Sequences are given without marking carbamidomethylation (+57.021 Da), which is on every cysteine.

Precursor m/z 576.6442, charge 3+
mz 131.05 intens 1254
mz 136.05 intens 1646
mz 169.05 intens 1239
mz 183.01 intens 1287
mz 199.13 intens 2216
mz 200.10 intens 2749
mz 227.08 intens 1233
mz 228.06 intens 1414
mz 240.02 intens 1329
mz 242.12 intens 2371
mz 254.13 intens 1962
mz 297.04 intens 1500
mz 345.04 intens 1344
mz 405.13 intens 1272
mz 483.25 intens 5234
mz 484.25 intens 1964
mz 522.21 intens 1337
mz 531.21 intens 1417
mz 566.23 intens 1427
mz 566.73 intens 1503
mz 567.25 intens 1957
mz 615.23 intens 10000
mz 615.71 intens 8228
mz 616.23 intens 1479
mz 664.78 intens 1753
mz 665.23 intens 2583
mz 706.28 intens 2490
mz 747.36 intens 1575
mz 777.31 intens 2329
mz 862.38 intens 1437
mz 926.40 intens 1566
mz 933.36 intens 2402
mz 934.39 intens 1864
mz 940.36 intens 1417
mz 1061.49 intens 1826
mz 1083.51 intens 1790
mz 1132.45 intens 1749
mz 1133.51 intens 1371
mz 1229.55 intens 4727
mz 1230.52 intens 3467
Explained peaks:
747.36,y6
862.38,y7
933.36,y8
1061.49,y9
531.21,y9^2+
1132.45,y10
567.25,y10^2+
1229.55,y11
615.23,y11^2+
665.23,y12^2+
522.21,y9-H2O^2+
254.13,b3-H2O
777.31,b8-H2O
131.05,a2
1133.51,y10 isotope
1230.52,y11 isotope
Proposed peptides: {"GTIQVPAQADKETLEK": 0.90}
Modified residues: none | Calculated monoisotopic mass: 1726.9101 Da | Explained intensity: 45% | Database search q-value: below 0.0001 | From protein: Leucine--tRNA ligase (leuS, Q114V5) | Residues: 881-896 | Precursor neutral mass: 1726.911 Da

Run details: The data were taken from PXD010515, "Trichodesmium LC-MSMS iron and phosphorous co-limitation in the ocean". Sampled organism(s): Trichodesmium erythraeum IMS101. The sample: strain: IMS101. The proteins had been digested by trypsin. Spectrometer: Orbitrap Fusion. Fragments were measured at unit resolution, so match them within 0.5 m/z.